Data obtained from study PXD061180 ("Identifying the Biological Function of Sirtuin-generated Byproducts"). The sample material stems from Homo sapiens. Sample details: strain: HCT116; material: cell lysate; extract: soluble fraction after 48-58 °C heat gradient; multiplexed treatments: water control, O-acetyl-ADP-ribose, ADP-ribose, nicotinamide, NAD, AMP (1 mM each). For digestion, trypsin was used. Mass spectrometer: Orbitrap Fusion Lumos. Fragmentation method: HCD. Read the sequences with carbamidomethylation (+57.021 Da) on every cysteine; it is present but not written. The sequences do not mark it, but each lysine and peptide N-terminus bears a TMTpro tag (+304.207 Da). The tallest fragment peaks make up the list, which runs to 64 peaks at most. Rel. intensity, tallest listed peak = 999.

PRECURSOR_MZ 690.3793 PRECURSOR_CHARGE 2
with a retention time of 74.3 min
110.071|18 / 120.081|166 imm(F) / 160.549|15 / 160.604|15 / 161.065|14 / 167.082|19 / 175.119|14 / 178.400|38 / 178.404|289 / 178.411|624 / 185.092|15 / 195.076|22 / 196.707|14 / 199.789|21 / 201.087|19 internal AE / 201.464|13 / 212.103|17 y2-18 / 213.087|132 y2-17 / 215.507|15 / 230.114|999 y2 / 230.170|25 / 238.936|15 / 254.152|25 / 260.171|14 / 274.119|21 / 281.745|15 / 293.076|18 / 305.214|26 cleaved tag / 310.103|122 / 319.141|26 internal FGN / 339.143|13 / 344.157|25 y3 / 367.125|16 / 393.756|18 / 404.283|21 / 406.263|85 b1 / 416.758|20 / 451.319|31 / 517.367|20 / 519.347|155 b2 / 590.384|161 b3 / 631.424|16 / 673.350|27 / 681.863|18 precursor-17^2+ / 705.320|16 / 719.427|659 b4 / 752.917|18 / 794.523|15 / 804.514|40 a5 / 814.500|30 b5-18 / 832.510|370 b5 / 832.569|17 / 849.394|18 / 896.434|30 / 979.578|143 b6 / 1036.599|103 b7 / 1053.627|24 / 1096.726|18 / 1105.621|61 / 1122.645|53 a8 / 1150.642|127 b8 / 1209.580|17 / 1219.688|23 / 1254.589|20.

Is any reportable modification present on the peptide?
None to report.

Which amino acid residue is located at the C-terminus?
Asparagine, i.e. N.

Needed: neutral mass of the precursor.
It comes to 1378.744 Da, via (m/z − 1.00728) × 2.

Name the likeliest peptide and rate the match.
{"TIAEIFGNPN": 0.99}

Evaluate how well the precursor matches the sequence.
The computed m/z is 690.3781; the error is therefore +1.7 ppm.

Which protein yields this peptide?
26S proteasome non-ATPase regulatory subunit 5 (PSMD5, Q16401), residues 468 to 477.

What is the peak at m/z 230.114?
The annotation at m/z 230.114 is y2, which stands for the last 2 residues (PN), charge 1+.